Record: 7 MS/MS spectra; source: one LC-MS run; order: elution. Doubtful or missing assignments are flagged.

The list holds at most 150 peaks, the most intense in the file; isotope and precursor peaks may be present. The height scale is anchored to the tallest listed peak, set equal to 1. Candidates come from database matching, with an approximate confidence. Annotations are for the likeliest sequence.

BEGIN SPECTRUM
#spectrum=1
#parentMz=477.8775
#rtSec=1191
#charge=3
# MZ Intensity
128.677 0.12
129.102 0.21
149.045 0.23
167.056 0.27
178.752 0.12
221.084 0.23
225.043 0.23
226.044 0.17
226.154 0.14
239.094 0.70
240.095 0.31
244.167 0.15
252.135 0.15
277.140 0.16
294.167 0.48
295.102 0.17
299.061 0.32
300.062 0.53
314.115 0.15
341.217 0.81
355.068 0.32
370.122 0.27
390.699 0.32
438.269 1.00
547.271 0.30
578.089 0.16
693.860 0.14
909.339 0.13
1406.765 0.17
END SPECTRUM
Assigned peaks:
- 244.17: y2 +PK
- 341.22: y3 +P
- 438.27: y4 +P
- 294.17: b2 +HR
- 129.10: y1-H2O
- 226.15: y2-H2O
- 277.14: b2-NH3
- 547.27: b5-H3PO4
Proposed sequence: HRPSS(ph)PAT(ph)PPPK (0.70); HRPS(ph)SPAT(ph)PPPK (0.15); HRPS(ph)S(ph)PATPPPK (0.05)
Too few site-determining ions to place the modification firmly.

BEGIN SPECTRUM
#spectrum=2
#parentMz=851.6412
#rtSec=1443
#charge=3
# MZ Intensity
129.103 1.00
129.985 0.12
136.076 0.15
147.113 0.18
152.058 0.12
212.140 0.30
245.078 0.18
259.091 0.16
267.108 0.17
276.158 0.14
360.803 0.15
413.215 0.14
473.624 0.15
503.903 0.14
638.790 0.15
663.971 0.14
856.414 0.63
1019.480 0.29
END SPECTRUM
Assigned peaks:
- 147.11: y1 +K
- 276.16: y2 +E
- 413.22: y3 +H
- 856.41: y7
- 1019.48: y8 +Y
- 129.10: y1-H2O
- 212.14: b2-CH4SO
- 136.08: imm. Y
Proposed sequence: KM(ox)S(ph)DDDEDDEEEYGKEEHEK (0.90)

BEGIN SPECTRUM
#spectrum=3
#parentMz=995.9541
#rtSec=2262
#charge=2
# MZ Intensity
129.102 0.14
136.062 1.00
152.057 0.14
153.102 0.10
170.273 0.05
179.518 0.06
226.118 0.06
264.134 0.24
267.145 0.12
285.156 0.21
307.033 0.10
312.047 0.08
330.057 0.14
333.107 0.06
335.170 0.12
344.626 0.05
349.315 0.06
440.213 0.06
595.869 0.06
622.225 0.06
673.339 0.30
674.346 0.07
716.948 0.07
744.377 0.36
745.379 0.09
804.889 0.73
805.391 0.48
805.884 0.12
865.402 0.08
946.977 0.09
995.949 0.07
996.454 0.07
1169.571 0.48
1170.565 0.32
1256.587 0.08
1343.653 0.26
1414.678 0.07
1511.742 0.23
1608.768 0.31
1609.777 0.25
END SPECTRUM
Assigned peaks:
- 673.34: y6
- 744.38: y7 +A
- 1169.57: y11
- 1256.59: y12 +S
- 1343.65: y13 +S
- 1414.68: y14 +A
- 1511.74: y15 +P
- 1608.77: y16 +P
- 804.89: y16 2+
- 285.16: b3-H3PO4
- 946.98: precursor-H3PO4 2+
- 995.95: precursor 2+
- 226.12: internal PQ
- 440.21: internal PPASS
- 674.35: y6 iso1
- 745.38: y7 iso1
- 805.39: y16 2+ iso1
- 996.45: precursor 2+ iso1
- 1170.57: y11 iso1
- 1609.78: y16 iso1
Proposed sequence: KSS(ph)PPASSPQAEAPTGGWR (0.80); KS(ph)SPPASSPQAEAPTGGWR (0.05)
Too few site-determining ions to place the modification firmly.

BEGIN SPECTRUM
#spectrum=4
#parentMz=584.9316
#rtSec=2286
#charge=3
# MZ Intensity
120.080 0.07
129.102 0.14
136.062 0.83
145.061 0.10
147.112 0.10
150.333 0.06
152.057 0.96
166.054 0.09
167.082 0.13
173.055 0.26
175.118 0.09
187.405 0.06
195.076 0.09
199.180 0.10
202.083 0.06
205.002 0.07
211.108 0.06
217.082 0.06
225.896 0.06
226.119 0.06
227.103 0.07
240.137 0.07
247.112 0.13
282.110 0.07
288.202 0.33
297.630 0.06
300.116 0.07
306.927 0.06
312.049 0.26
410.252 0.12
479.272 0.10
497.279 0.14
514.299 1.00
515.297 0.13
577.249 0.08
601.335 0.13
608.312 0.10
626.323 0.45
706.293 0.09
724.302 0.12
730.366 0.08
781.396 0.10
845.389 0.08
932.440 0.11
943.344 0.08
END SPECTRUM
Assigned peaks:
- 175.12: y1 +R
- 288.20: y2 +L
- 514.30: y4 +PE
- 730.37: y6 +TD
- 845.39: y7 +D
- 932.44: y8 +S
- 724.30: b6
- 410.25: b4-H3PO4
- 497.28: b5-H3PO4
- 577.25: b5-H2O
- 626.32: b6-H3PO4
- 706.29: b6-H2O
- 282.11: internal PSD-H2O
- 300.12: internal PSD
- 515.30: y4 iso1
Proposed sequence: RAS(ph)ISEPSDTDPELR (0.95)

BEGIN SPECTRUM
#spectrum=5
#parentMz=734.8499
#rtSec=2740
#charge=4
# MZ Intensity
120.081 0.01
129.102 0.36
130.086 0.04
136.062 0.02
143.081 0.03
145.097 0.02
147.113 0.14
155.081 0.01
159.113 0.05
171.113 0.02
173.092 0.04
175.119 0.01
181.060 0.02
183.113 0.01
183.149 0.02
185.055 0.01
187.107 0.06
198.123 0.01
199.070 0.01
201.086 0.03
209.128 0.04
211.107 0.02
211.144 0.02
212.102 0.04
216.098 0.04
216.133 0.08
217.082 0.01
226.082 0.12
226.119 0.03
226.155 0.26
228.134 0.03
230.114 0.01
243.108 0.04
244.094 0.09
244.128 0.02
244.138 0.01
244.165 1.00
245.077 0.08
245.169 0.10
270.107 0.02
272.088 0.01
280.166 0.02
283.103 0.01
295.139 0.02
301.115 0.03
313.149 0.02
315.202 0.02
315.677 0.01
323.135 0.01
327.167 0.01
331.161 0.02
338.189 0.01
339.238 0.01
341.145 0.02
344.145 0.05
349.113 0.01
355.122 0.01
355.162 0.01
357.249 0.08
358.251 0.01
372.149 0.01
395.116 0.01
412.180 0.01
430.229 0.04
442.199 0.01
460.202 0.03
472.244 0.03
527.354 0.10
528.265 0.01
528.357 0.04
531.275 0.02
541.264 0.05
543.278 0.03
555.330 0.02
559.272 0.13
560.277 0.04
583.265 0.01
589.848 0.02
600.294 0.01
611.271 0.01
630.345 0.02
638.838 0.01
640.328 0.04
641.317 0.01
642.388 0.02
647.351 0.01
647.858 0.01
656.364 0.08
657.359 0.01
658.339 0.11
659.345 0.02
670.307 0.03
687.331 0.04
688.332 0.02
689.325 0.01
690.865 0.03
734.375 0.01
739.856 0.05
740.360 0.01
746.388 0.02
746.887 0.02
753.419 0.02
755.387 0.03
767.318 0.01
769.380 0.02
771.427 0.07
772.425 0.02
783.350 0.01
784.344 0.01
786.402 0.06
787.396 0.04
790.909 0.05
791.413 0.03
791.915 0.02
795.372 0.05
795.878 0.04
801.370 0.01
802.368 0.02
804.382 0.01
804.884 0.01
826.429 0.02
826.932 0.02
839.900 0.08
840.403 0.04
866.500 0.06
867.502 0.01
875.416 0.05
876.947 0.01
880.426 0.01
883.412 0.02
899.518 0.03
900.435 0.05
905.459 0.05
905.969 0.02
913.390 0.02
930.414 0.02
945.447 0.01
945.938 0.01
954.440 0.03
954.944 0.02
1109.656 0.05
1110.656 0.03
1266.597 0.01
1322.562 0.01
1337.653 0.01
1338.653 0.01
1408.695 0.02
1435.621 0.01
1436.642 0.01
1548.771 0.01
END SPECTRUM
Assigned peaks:
- 147.11: y1 +K
- 244.17: y2 +P
- 357.25: y3 +L
- 527.35: y5 +GL
- 642.39: y6 +D
- 771.43: y7 +E
- 899.52: y8 +K
- 1109.66: y10 +PL
- 555.33: y10 2+
- 739.86: y13 2+ +SDS(ph)
- 804.38: y14 2+ +E
- 839.90: y15 2+ +A
- 875.42: y16 2+ +A
- 187.11: b2 +VS
- 315.20: b3 +K
- 430.23: b4 +D
- 559.27: b5 +E
- 658.34: b6 +V
- 786.40: b7 +Q
- 900.44: b8 +N
- 129.10: y1-H2O
- 130.09: y1-NH3
- 226.16: y2-H2O
- 339.24: y3-H2O
- 753.42: y7-H2O
- 589.85: y11-H3PO4 2+
- 647.35: y12-H3PO4 2+
- 690.87: y13-H3PO4 2+
- 755.39: y14-H3PO4 2+
- 795.37: y14-H2O 2+
- 790.91: y15-H3PO4 2+
- 826.43: y16-H3PO4 2+
- 876.95: y17-H3PO4 2+
- 905.46: y18-H3PO4 2+
- 945.45: y18-H2O 2+
- 541.26: b5-H2O
- 640.33: b6-H2O
- 641.32: b6-NH3
- 883.41: b8-NH3
- 159.11: a2
- 531.28: a5
- 630.35: a6
- 143.08: internal AA
- 145.10: internal TA-CO
- 155.08: internal TA-H2O
- 171.11: internal GL
- 173.09: internal TA
- 183.15: internal PL-CO
- 198.12: internal SK-H2O
- 199.07: internal ES-H2O
- 201.09: internal AE
- 211.14: internal PL
- 212.10: internal GTA-H2O
- 216.10: internal NE-CO
- 216.13: internal SK
- 217.08: internal ES
- 226.08: internal NE-H2O
- 228.13: internal VQ
- 230.11: internal GTA
- 243.11: internal QN
- 244.09: internal NE
- 244.13: internal KD
- 245.08: internal DE
- 283.10: internal NEG-H2O
- 301.12: internal NEG
- 313.15: internal SKD-H2O
- 331.16: internal SKD
- 344.15: internal DEV
- 372.15: internal QNE
- 460.20: internal SKDE
- 245.17: y2 iso1
- 358.25: y3 iso1
- 528.36: y5 iso1
- 560.28: b5 iso1
- 647.86: y12-H3PO4 2+ iso1
- 659.35: b6 iso1
- 740.36: y13 2+ iso1
- 772.43: y7 iso1
- 791.41: y15-H3PO4 2+ iso1
- 791.92: y15-H3PO4 2+ iso2
- 795.88: y14-H2O 2+ iso1
- 804.88: y14 2+ iso1
- 826.93: y16-H3PO4 2+ iso1
- 840.40: y15 2+ iso1
- 1110.66: y10 iso1
Proposed sequence: VSKDEVQNEGTAAESDS(ph)PLKEDGLLPK (0.90); VSKDEVQNEGTAAES(ph)DSPLKEDGLLPK (0.10)
Too few site-determining ions to place the modification firmly.

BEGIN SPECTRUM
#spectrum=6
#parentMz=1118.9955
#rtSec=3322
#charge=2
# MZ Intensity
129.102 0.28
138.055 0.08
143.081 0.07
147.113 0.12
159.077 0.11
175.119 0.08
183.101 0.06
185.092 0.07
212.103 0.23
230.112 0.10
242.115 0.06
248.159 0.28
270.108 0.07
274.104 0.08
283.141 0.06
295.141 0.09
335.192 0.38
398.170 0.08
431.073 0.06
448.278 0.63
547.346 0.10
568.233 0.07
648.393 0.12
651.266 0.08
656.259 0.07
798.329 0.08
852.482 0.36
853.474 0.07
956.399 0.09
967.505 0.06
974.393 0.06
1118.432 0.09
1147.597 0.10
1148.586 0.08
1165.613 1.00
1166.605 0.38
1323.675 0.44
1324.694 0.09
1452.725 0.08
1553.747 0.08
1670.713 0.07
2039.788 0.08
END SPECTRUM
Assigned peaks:
- 147.11: y1 +K
- 248.16: y2 +T
- 335.19: y3 +S
- 448.28: y4 +L
- 547.35: y5 +V
- 648.39: y6 +T
- 852.48: y8 +GF
- 967.51: y9 +D
- 1165.61: y11 +PT
- 1323.68: y13 +GT
- 1452.73: y14 +E
- 1553.75: y15 +T
- 143.08: b2 +AA
- 230.11: b3 +S
- 129.10: y1-H2O
- 1147.60: y11-H2O
- 1148.59: y11-NH3
- 212.10: b3-H2O
- 283.14: b4-H2O
- 398.17: b5-H2O
- 974.39: b11-H3PO4
- 159.08: internal AS
- 274.10: internal SAD
Proposed sequence: AASADS(ph)TTEGTPTDGFTVLSTK (0.50); AAS(ph)ADSTTEGTPTDGFTVLSTK (0.25); AASADST(ph)TEGTPTDGFTVLSTK (0.20)
Too few site-determining ions to place the modification firmly.

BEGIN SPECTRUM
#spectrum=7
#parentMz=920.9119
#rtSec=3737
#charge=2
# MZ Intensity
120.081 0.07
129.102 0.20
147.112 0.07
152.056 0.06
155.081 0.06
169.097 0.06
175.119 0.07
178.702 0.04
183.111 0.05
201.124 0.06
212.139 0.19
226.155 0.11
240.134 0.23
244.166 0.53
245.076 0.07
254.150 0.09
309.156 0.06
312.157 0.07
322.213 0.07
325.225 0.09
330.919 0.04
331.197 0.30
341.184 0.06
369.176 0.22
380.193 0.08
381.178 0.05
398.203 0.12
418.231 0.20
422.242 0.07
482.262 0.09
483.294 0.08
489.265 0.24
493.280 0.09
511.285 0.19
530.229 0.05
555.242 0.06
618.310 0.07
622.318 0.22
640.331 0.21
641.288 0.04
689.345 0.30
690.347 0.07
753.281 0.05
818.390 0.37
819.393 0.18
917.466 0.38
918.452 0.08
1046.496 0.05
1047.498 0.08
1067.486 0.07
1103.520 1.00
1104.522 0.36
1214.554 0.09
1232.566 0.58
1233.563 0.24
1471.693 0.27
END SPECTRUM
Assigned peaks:
- 147.11: y1 +K
- 244.17: y2 +P
- 331.20: y3 +S
- 418.23: y4 +S
- 489.27: y5 +A
- 618.31: y6 +E
- 689.35: y7 +A
- 818.39: y8 +E
- 917.47: y9 +V
- 1046.50: y10 +E
- 1103.52: y11 +G
- 1232.57: y12 +E
- 129.10: y1-H2O
- 226.16: y2-H2O
- 1214.55: y12-H2O
- 1471.69: y15-H3PO4
- 254.15: b3-H2O
- 398.20: b5-H3PO4
- 511.29: b6-H3PO4
- 640.33: b7-H3PO4
- 183.11: internal SL-H2O
- 201.12: internal SL
- 690.35: y7 iso1
- 819.39: y8 iso1
- 1104.52: y11 iso1
- 1233.56: y12 iso1
Proposed sequence: ASLGS(ph)LEGEVEAEASSPK (0.80); AS(ph)LGSLEGEVEAEASSPK (0.15)
Too few site-determining ions to place the modification firmly.

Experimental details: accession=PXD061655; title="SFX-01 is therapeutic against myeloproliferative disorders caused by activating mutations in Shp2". The sample was sourced from Mus musculus. CD11b+ bone marrow cells lysed in 8 M urea with phosphatase inhibitors; 110 µg protein trypsin-digested; desalting and TiO2 phosphopeptide enrichment on AssayMAP Bravo; nanoLC (60 min gradient) on Q Exactive Plus, data-dependent top15. Sample conditions: material: CD11b+ myeloid bone marrow cells; genotype: Ptpn11 D61G heterozygous; time: 2 h; medium: serum-free medium; extract: TiO2-enriched phosphopeptides. Digested with trypsin.